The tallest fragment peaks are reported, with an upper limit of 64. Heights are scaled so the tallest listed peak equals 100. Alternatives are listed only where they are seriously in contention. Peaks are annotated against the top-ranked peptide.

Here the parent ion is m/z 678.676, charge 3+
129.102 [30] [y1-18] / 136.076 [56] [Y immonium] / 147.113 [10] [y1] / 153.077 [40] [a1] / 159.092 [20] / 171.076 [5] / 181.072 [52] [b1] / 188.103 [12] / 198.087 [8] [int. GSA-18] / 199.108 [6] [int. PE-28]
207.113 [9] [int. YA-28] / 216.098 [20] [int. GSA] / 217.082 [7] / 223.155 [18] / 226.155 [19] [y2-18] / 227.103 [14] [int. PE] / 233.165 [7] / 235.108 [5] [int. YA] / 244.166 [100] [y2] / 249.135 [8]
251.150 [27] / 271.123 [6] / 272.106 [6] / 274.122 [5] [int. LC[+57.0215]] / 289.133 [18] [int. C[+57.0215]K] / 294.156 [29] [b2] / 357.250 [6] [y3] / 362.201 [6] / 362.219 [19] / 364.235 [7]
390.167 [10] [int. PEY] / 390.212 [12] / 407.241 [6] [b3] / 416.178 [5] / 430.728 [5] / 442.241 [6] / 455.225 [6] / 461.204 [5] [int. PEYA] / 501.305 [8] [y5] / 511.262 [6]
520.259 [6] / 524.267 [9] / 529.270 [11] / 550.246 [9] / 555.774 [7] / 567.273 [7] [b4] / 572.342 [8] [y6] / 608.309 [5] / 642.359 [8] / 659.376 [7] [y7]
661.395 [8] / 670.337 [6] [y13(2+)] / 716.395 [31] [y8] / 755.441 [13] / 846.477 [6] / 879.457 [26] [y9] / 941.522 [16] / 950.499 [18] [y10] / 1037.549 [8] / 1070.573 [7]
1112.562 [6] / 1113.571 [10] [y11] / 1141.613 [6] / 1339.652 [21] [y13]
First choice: [+43.0058]-HLLC[+57.0215]KPEYAYGSAGSLPK
Conf.: secure, 99%
Could also be: none in contention
Elemental formula: C91H140N24O27S | Monoisotopic mass: 2033.0040 Da | Backbone bonds with an ion: 15 of 17 | Protein match: Peptidyl-prolyl cis-trans isomerase FKBP5 (FKBP5, Q13451) | Position in protein: 104-121

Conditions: The sample derives from Homo sapiens. Experimental condition: clinical group: histologically normal; time: adult; material: monocytes; extract: basic reversed-phase peptide fractionation; method: basic reversed-phase fractionation, LTQ Orbitrap Elite; fraction: 15. For these spectra the fragmentation method was HCD.